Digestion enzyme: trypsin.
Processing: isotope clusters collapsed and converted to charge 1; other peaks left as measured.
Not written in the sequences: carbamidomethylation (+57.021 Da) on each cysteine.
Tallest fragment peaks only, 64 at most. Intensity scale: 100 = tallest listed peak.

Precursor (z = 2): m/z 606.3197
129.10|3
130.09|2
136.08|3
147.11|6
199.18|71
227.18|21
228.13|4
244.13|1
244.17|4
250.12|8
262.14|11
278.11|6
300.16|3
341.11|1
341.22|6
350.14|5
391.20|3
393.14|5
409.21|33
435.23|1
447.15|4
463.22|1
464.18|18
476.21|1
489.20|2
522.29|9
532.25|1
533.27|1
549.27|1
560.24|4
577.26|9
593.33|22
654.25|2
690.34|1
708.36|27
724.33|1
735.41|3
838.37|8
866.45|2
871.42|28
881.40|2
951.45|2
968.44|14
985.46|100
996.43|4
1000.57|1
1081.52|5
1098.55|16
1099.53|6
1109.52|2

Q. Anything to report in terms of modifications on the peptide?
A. The answer is no.

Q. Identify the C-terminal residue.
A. K, lysine.

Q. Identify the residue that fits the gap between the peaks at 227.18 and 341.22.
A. The spacing of 114.04 matches asparagine (N), whose residue mass is 114.04.

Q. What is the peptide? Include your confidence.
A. LLNYDAIFDK
Estimated probability: 0.99

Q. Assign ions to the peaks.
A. 147.11 y1; 262.14 y2; 409.21 y3; 522.29 y4; 593.33 y5; 708.36 y6; 871.42 y7; 985.46 y8; 1098.55 y9; 227.18 b2; 341.22 b3; 690.34 b6; 129.10 y1-H2O; 130.09 y1-NH3; 391.20 y3-H2O; 968.44 y8-NH3; 1081.52 y9-NH3; 199.18 a2; 228.13 int LN; 250.12 int NY-CO; 278.11 int NY; 300.16 int DAI; 350.14 int YDA; 393.14 int NYD; 464.18 int NYDA; 136.08 imm. Y